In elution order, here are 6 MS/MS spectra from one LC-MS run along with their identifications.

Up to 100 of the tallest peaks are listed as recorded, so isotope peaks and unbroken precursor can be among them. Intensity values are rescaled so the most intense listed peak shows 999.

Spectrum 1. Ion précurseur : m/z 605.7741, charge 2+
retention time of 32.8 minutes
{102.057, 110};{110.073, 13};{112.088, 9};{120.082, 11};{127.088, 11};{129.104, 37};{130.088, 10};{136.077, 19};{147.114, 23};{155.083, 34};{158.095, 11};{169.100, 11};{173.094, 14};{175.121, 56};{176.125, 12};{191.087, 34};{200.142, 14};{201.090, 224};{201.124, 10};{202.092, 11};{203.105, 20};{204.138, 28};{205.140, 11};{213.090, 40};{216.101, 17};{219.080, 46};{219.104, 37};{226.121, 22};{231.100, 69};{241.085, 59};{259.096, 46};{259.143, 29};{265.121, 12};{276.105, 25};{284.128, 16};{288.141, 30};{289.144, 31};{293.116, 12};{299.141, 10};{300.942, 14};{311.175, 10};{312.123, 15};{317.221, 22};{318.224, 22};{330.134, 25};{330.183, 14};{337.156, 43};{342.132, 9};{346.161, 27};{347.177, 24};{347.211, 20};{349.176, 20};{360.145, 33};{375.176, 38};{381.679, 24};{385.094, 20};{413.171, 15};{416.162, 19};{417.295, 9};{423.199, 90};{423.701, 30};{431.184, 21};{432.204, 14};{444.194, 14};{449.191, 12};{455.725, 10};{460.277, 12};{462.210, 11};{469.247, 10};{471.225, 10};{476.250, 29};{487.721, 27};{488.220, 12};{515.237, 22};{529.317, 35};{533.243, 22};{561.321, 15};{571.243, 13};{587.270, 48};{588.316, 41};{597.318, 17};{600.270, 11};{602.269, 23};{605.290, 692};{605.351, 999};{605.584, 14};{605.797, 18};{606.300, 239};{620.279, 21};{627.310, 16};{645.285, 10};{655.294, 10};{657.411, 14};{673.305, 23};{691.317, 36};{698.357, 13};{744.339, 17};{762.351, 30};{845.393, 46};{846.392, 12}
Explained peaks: 102.057 E immonium, 155.083 b2-CH4SO, 191.087 a2, 201.090 y2-H2O, 202.092 y2-H2O M+1, 219.080 b2, 219.104 y2, 276.105 b3, 311.175 b4-CH4SO, 330.134 y3-H2O, 342.132 internal-TEE-H2O, 347.177 a4, 360.145 internal-TEE, 375.176 b4, 431.184 y4-H2O, 444.194 b5-H2O, 449.191 y4, 462.210 b5, 469.247 b6-CH4SO, 515.237 b6-H2O, 533.243 b6, 602.269 b7-H2O, 620.279 b7, 673.305 b8-H2O, 691.317 b8, 698.357 b9-CH4SO, 744.339 b9-H2O, 762.351 b9, 845.393 b10-H2O, 846.392 b10-H2O M+1
Suggested sequence: M[+15.9949]AGVSASAATEEA
Match confidence: confident, 99%
Mods: oxidation on M1; Calculated mass: 1209.5183 Da; Intensity explained: 22%; Species: Leuconostoc gasicomitatum

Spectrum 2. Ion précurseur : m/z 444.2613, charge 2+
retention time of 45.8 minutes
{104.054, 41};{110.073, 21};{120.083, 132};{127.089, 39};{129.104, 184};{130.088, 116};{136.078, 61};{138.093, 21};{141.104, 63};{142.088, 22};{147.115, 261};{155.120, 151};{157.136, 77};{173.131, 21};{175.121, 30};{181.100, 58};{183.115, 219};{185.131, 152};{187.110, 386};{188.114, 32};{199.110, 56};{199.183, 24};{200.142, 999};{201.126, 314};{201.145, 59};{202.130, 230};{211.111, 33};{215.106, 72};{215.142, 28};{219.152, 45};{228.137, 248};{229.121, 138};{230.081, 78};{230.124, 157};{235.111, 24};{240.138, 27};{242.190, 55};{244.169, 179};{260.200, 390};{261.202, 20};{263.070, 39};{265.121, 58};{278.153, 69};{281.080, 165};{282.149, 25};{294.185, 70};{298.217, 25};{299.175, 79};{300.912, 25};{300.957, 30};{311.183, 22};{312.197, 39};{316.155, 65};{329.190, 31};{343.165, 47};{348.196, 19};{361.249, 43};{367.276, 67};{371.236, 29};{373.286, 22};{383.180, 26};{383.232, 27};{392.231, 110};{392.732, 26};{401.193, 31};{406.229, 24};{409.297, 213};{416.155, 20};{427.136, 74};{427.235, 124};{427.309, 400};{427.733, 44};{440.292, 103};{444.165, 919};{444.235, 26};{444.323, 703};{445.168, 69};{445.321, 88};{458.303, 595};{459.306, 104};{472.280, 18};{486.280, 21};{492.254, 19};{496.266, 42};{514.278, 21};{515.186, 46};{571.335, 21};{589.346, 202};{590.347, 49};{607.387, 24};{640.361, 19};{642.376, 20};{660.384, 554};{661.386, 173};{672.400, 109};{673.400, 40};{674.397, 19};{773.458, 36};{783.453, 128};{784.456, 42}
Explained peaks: 104.054 M immonium, 129.104 y1-H2O, 130.088 y1-NH3, 147.115 y1, 157.136 internal-LA-CO, 181.100 internal-PT-H2O, 185.131 internal-LA, 199.110 internal-PT, 200.142 a2, 201.145 a2 M+1, 211.111 b2-NH3, 215.142 internal-TL, 228.137 b2, 242.190 y2-H2O, 260.200 y2, 261.202 y2 M+1, 282.149 b3-NH3, 294.185 internal-PTL-H2O, 299.175 b3, 312.197 internal-PTL, 361.249 y3, 401.193 internal-AMPT, 440.292 y4-H2O, 458.303 y4, 459.306 y4 M+1, 571.335 y5-H2O, 589.346 y5, 590.347 y5 M+1, 642.376 y6-H2O, 660.384 y6, 661.386 y6 M+1
Suggested sequence: NLAMPTLK
Match confidence: confident, 99%
Mods: none; Calculated mass: 886.4946 Da; Intensity explained: 42%; Species: Leuconostoc gasicomitatum

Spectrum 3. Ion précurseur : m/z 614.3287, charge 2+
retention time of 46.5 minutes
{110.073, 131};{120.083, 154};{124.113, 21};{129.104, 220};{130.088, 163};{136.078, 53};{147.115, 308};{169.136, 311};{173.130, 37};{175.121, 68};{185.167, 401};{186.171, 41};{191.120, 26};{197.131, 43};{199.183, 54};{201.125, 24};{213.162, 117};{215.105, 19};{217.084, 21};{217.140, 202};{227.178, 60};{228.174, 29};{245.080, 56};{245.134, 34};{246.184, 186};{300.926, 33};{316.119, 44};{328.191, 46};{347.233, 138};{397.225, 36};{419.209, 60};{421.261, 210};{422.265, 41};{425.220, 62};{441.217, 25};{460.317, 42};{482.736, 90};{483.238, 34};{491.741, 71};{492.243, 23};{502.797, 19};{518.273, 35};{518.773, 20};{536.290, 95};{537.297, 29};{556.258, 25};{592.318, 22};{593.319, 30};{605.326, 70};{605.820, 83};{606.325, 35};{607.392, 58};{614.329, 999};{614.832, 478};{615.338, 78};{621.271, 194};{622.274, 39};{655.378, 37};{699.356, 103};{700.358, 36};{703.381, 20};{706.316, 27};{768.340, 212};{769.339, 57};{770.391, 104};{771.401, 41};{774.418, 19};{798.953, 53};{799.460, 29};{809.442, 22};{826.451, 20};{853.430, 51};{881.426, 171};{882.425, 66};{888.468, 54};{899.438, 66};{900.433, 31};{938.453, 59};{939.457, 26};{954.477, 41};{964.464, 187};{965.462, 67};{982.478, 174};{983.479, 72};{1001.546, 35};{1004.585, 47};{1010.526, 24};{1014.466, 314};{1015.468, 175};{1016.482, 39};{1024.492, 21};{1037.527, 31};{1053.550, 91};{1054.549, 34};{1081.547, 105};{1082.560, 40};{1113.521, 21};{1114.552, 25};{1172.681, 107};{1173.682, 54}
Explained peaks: 120.083 F immonium, 129.104 y1-H2O, 130.088 y1-NH3, 147.115 y1, 228.174 y2-H2O, 246.184 y2, 347.233 y3, 419.209 b3, 441.217 b7++, 460.317 y4, 482.736 b8-H2O++, 483.238 b8-H2O++ M+1, 491.741 b8++, 492.243 b8++ M+1, 605.326 prec-H2O++, 605.820 prec-NH3++, 606.325 prec-NH3++ M+1, 607.392 y5, 614.329 prec++, 614.832 prec++ M+1, 615.338 prec++ M+2, 621.271 b5, 622.274 b5 M+1, 768.340 b6, 769.339 b6 M+1, 853.430 a7, 881.426 b7, 882.425 b7 M+1, 954.477 a8, 964.464 b8-H2O, 965.462 b8-H2O M+1, 982.478 b8, 983.479 b8 M+1, 1053.550 a9, 1054.549 a9 M+1, 1081.547 b9
Suggested sequence: RFDSDFLTVK
Match confidence: confident, 99%
Mods: none; Calculated mass: 1226.6295 Da; Intensity explained: 54%
Probably mixed in: ILLNATLEGQR, 2+, precursor 614.36. Ions: 175.121 y1, 227.178 b2, 703.381 y6, 774.418 y7, 888.468 y8, 1001.546 y9

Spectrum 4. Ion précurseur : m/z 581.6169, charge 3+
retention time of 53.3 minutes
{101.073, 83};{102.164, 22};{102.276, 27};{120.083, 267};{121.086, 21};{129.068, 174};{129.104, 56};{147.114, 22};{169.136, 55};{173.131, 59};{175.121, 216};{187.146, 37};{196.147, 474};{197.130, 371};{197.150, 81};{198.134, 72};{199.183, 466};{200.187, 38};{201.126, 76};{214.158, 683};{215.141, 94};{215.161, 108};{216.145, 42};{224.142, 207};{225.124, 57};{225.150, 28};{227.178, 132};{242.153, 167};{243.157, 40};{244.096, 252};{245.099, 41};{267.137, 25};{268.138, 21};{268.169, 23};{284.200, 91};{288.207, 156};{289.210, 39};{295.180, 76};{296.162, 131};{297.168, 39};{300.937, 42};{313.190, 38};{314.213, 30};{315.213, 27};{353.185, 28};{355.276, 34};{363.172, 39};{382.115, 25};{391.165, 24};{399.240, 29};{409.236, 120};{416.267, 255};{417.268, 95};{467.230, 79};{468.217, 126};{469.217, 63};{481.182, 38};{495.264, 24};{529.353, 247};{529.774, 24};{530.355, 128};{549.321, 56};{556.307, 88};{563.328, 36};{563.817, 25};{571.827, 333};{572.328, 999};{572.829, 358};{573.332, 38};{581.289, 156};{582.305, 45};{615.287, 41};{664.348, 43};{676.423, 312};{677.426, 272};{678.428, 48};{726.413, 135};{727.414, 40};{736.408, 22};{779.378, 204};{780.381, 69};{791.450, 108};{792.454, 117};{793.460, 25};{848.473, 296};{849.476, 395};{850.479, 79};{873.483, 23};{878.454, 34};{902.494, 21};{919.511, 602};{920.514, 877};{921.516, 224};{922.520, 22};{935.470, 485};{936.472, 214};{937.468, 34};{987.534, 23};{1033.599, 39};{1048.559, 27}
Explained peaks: 101.073 Q immonium, 120.083 F immonium, 121.086 F immonium M+1, 175.121 y1, 382.115 b3, 409.236 y3, 481.182 b4, 556.307 y4, 726.413 y6, 727.414 y6 M+1, 873.483 y7, 987.534 y8
Suggested sequence: M[+15.9949]SM[+15.9949]VFQNFGLFPHR
Match confidence: probable, 90%
Mods: oxidation on M1 and oxidation on M3; Calculated mass: 1741.8069 Da; Intensity explained: 8%
Probably mixed in: QIAGDFLQLR, 2+, precursor 580.83. Ions: 242.153 b2, 288.207 y2, 313.190 b3, 416.267 y3, 529.353 y4, 676.423 y5, 791.450 y6, 848.473 y7, 919.511 y8

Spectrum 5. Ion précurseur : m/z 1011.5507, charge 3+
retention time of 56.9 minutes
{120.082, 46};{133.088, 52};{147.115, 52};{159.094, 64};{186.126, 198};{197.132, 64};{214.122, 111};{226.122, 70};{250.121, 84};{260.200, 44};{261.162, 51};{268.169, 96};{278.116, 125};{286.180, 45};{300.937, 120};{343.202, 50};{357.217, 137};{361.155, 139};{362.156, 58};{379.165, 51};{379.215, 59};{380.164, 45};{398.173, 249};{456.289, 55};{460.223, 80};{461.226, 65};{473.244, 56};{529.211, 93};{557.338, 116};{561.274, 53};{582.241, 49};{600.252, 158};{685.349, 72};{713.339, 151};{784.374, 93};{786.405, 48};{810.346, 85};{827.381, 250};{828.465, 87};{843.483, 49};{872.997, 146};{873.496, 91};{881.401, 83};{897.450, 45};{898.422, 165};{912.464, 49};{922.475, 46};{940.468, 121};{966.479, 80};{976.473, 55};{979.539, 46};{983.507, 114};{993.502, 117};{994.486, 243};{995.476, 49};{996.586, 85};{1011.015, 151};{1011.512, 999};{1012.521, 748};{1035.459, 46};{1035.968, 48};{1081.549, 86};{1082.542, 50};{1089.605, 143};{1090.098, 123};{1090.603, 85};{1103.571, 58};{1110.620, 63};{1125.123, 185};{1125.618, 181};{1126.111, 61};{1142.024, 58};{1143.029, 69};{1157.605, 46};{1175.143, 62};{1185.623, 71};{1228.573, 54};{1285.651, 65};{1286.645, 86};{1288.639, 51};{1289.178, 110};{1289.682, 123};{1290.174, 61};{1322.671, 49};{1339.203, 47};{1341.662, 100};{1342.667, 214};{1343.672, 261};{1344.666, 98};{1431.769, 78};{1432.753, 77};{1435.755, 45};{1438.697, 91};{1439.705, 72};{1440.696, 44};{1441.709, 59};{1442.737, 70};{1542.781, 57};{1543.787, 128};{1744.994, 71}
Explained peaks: 147.115 y1, 197.132 b2-H2O, 260.200 y2, 268.169 b3-H2O, 286.180 b3, 357.217 b4, 456.289 b5, 685.349 b7, 828.465 y7, 872.997 y17++, 873.496 y17++ M+1, 912.464 b10, 979.539 y19++, 1089.605 y21++, 1090.098 y21++ M+1, 1090.603 y21++ M+2, 1125.123 y22++, 1125.618 y22++ M+1, 1126.111 y22++ M+2, 1185.623 y12, 1288.639 b13, 1289.178 y25++, 1289.682 y25++ M+1, 1290.174 y25++ M+2, 1322.671 y13, 1435.755 y14, 1744.994 y17
Suggested sequence: LTAAVNDVAGYNVPIVLHGGSGVPDDQILK
Match confidence: probable, 90%
Mods: none; Calculated mass: 3031.5978 Da; Intensity explained: 22%

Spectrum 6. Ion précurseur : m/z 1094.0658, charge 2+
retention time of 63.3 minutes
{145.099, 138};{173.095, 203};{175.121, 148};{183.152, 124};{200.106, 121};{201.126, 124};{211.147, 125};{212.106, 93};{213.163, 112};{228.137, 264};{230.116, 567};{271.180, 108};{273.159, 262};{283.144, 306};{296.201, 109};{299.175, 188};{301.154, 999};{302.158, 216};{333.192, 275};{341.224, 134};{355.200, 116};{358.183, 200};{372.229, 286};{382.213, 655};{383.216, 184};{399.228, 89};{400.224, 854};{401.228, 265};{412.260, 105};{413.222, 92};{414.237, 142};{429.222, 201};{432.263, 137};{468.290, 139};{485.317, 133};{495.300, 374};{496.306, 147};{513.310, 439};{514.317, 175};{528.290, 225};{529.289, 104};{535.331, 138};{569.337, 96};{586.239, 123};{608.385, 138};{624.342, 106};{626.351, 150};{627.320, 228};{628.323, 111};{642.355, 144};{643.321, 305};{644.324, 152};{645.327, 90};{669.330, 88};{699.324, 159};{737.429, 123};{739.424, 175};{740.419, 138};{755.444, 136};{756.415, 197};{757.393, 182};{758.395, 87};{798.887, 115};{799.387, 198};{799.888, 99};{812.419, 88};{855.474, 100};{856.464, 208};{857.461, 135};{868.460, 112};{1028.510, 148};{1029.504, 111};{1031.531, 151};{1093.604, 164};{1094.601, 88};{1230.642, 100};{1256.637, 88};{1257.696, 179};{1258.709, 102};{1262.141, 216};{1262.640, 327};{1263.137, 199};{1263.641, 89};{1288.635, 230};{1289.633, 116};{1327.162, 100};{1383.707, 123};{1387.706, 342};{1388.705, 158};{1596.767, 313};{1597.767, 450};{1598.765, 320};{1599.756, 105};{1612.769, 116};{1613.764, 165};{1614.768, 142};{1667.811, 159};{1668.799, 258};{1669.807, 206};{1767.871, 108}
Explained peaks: 201.126 b2, 296.201 b3-H2O, 535.331 y4, 669.330 b7-H2O, 739.424 y6, 868.460 y7, 1028.510 y18-H2O++, 1031.531 y8, 1288.635 y10, 1289.633 y10 M+1, 1387.706 y11, 1388.705 y11 M+1
Suggested sequence: LSINSDGIVEQYEGFFQLK
Match confidence: probable, 90%
Mods: none; Calculated mass: 2186.0895 Da; Intensity explained: 10%

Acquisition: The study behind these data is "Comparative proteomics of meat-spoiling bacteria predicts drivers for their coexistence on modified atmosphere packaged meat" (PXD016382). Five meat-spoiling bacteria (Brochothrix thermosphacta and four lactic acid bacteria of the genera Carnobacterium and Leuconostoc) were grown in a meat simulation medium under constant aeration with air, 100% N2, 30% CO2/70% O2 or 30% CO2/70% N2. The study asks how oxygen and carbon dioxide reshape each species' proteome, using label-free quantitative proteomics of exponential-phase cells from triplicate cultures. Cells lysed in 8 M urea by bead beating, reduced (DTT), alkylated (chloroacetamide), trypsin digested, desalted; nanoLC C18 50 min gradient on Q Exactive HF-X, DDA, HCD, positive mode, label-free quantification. The sample: material: bacterial cells; medium: meat simulation medium; time: exponential growth phase. Proteins were proteolysed with trypsin. Spectra were acquired by HCD fragmentation; the instrument was Q Exactive HF-X.